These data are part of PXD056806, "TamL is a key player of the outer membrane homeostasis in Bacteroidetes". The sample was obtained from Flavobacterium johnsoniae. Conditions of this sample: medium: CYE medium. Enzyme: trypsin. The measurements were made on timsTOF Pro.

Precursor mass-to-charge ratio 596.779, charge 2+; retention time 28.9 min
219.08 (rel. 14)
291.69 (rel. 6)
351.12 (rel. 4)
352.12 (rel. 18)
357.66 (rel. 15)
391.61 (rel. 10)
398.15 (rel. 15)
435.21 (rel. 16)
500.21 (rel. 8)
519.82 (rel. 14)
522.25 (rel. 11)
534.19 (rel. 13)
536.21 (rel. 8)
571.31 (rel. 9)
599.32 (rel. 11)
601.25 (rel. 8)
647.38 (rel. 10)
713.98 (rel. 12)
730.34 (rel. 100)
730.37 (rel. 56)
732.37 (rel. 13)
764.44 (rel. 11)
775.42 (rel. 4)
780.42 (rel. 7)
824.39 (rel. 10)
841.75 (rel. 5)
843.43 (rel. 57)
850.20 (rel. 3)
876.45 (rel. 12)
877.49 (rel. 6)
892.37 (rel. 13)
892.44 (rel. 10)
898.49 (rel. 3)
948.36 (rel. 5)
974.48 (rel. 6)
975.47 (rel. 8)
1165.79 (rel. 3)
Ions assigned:
y(6) 730.34
y(7) 843.43
y(8) 974.48
b(2) 219.08
Matches: {"SMMLPENSQR": "90%"}
Explained intensity: 33%; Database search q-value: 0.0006; From protein: Transmembrane protein (Fjoh_1317, A5FKC1); Organism: Flavobacterium johnsoniae; Precursor neutral mass: 1191.543 Da; Residues whose order the peaks leave open: S1-M2, P5-R10